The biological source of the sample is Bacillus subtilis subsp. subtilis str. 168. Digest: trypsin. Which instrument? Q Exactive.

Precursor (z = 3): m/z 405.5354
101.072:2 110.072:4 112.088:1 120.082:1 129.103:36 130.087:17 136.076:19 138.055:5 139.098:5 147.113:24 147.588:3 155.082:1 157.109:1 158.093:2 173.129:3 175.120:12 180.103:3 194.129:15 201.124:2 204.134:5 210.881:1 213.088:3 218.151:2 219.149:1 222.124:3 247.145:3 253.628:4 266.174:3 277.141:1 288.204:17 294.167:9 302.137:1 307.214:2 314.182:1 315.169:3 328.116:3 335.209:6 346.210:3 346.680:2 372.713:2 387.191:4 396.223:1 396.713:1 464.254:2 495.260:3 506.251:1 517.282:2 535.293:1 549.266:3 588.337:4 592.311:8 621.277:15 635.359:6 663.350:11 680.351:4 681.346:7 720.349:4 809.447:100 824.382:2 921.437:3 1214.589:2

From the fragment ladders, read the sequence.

Given a precursor m/z of 405.5354 and a charge of 3+, the neutral mass equals 1213.584 Da.

y ladder (C-terminus first), start = water + proton (19.018):
y1 147.113: +128.095 = K
y2 204.134: +57.021 = G
y4 495.260: +291.126 = possibly Q + Y (order not shown)
y 824.382: +329.122 = an unread stretch
y 921.437: +97.055 = P
End of the y ladder to MH+: 293.15 = possibly H + R (order not shown)

b ions: N-terminus first, starting mass one proton (1.007):
b2 294.167: +293.160 = possibly H + R (order not shown)
b4 506.251: +212.084 = possibly D + P (order not shown)
b5 621.277: +115.026 = D
b6 720.349: +99.072 = V

b 506.251 plus y 824.382 differs from the neutral mass plus two protons by 115.03 = D

Reading, N- to C-terminus: [293.160 Da]PDDV[291.126 Da]GK (unresolved stretches are given as masses).

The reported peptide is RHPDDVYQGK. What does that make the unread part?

The gap of 293.160 is RH, calculated 293.160.
The gap of 291.126 is YQ, calculated 291.122.
Whole peptide: calculated 1213.584 Da, measured 1213.584.

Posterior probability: 0.99
Ions assigned: y1 147.113; y2 204.134; y4 495.260; y7 824.382; y8 921.437; b2 294.167; b2 2+ 147.588; b4 506.251; b4 2+ 253.628; b5 621.277; b6 720.349; y1-H2O 129.103; y1-NH3 130.087; y3-H2O 314.182; y3-NH3 315.169; b2-NH3 277.141; b5-H2O 2+ 302.137; a2 266.174; internal PDD 328.116; imm(Q) 101.072; imm(H) 110.072; imm(R-NH3) 112.088; imm(Y) 136.076